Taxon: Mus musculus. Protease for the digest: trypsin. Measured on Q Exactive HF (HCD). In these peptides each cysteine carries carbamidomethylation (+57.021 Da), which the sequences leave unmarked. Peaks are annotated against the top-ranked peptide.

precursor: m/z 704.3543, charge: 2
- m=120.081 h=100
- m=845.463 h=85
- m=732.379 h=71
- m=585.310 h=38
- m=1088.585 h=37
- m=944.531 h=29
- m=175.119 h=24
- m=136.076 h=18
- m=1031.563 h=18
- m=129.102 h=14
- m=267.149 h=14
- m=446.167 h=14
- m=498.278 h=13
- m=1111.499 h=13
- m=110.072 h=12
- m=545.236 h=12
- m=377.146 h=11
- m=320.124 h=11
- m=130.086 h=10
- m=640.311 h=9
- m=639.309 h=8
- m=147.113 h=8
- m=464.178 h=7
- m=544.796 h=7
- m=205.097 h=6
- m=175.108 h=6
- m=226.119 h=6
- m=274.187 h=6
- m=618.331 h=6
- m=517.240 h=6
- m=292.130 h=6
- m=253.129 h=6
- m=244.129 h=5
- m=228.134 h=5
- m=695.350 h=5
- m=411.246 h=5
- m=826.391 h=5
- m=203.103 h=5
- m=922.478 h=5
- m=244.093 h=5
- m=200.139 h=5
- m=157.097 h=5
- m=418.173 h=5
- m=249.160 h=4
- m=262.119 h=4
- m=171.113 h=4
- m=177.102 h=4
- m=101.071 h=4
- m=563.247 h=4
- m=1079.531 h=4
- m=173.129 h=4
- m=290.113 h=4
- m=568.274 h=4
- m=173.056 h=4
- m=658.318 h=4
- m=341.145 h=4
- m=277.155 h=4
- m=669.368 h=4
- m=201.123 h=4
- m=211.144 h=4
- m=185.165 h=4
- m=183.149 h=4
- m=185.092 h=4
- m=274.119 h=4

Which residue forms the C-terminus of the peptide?
Arginine, written R.

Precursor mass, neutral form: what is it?
By the relation M = (m/z − 1.00728) × 2, M is 1406.694 Da.

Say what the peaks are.
175.119: y1
274.187: y2
411.246: y3
498.278: y4
585.310: y5
732.379: y6
845.463: y7
944.531: y8
1031.563: y9
1088.585: y10
544.796: y10^2
618.331: y11^2
173.056: b2
320.124: b3
377.146: b4
464.178: b5
563.247: b6
446.167: b5-H2O
545.236: b6-H2O
658.318: b7-H2O
292.130: a3
695.350: prec-H2O^2
177.102: int(GF-CO)
205.097: int(GF)
226.119: int(GSV-H2O)
244.129: int(GSV)
262.119: int(GFG)
110.072: imm H
120.081: imm F

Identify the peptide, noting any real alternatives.
DGFGSVLFSSHVR 99%